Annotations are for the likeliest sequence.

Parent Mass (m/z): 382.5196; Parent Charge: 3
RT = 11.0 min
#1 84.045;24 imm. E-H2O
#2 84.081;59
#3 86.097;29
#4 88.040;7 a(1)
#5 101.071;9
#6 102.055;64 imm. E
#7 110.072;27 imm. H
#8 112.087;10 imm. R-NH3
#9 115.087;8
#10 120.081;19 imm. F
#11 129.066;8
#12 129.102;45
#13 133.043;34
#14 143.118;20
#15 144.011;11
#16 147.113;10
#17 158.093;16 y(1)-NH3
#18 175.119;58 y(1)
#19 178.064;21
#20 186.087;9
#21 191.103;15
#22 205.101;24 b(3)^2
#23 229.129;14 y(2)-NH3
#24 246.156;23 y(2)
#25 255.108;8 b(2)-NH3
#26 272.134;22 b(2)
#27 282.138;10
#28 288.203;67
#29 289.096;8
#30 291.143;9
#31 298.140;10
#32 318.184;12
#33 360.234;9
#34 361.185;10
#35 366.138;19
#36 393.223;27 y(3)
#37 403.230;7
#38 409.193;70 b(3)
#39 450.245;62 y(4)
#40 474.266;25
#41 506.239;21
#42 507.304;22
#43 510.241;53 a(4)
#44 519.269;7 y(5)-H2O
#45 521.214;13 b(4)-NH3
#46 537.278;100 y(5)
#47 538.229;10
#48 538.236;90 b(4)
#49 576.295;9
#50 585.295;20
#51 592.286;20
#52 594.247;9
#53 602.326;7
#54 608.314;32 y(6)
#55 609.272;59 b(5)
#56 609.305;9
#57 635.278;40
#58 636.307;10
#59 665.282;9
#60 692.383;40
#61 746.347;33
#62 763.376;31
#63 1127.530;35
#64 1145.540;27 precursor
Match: DRHEASGFAR [secure]
Modifications: none; Theoretical neutral mass: 1144.5374 Da; Precursor mass error: -0.3 ppm; Observed mass: 1144.537 Da; Stretches of unproven order: D1-R2

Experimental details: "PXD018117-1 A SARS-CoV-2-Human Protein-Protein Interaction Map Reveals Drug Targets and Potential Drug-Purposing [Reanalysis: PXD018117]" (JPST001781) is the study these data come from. The digesting enzyme was trypsin. Acquired on Q Exactive Plus.